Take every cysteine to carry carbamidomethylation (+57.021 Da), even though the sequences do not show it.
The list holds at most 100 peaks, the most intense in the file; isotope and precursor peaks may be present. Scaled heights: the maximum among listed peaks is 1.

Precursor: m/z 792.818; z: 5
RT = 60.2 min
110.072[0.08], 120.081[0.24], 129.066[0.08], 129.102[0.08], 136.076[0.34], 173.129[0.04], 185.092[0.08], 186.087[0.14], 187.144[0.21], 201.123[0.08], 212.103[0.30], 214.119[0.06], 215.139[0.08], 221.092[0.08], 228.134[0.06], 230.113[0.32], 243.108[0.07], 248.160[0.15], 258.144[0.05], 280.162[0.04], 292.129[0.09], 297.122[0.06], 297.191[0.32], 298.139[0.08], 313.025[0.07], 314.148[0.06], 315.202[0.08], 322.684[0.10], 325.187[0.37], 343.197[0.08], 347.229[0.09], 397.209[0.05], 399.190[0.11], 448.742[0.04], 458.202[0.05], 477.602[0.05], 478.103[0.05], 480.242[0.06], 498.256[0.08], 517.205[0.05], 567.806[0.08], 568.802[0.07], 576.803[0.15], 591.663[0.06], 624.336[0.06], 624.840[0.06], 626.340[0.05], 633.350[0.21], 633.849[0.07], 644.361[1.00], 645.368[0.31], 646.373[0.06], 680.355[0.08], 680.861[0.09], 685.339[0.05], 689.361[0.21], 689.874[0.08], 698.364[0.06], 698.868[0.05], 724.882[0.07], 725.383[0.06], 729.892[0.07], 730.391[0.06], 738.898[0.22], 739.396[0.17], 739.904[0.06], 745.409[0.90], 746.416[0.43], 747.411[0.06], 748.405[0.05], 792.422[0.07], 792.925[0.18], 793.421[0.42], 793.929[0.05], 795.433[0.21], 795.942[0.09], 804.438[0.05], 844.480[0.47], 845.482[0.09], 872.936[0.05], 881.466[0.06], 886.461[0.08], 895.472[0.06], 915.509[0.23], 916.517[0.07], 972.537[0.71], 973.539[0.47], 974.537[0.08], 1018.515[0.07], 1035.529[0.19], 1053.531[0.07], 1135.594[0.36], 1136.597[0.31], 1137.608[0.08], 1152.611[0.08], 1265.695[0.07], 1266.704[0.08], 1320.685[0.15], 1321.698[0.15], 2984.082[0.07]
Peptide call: GATIPYHPSLSLGTVLLSANQGFSVQGQYGAVTPAEVTK picked at isotope +1 [probable, 90%]
Chemical formula: C178H280N46O56
Calculated monoisotopic mass: 3958.0476 Da
Share of listed intensity explained: 72%
Precursor neutral mass: 3959.054 Da (M+1 peak)
Peak identities:
| m/z | ion |
|---|---|
| 110.072 | H immonium |
| 120.081 | F immonium |
| 129.066 | b2 |
| 129.102 | y1-H2O |
| 136.076 | Y immonium |
| 173.129 | internal SL-CO |
| 185.092 | internal PS |
| 186.087 | internal AN |
| 187.144 | internal TI-CO |
| 201.123 | internal SL |
| 212.103 | b3-H2O |
| 215.139 | internal TI |
| 221.092 | internal YG |
| 228.134 | internal VQ |
| 230.113 | b3 |
| 243.108 | internal NQ |
| 248.160 | y2 |
| 258.144 | internal SLG |
| 292.129 | internal QY |
| 298.139 | internal PAE |
| 314.148 | internal ANQ |
| 315.202 | a4 |
| 322.684 | y6++ |
| 325.187 | b4-H2O |
| 343.197 | b4 |
| 347.229 | y3 |
| 397.209 | internal PAEV |
| 399.190 | internal TPAE |
| 498.256 | internal PAEVT |
| 644.361 | y6 |
| 645.368 | y6 isotope |
| 646.373 | y6 2nd isotope |
| 689.361 | b14-H2O++ |
| 698.364 | b14++ |
| 698.868 | b14++ isotope |
| 738.898 | b15-H2O++ |
| 739.396 | b15-H2O++ isotope |
| 739.904 | b15-H2O++ 2nd isotope |
| 745.409 | y7 |
| 746.416 | y7 isotope |
| 795.433 | b16-H2O++ |
| 804.438 | b16++ |
| 844.480 | y8 |
| 845.482 | y8 isotope |
| 915.509 | y9 |
| 916.517 | y9 isotope |
| 972.537 | y10 |
| 973.539 | y10 isotope |
| 974.537 | y10 2nd isotope |
| 1135.594 | y11 |
| 1136.597 | y11 isotope |
| 1137.608 | y11 2nd isotope |
| 1320.685 | y13 |
| 1321.698 | y13 isotope |

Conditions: The sample comes from Homo sapiens. Proteolysis: trypsin. Frag. method: HCD.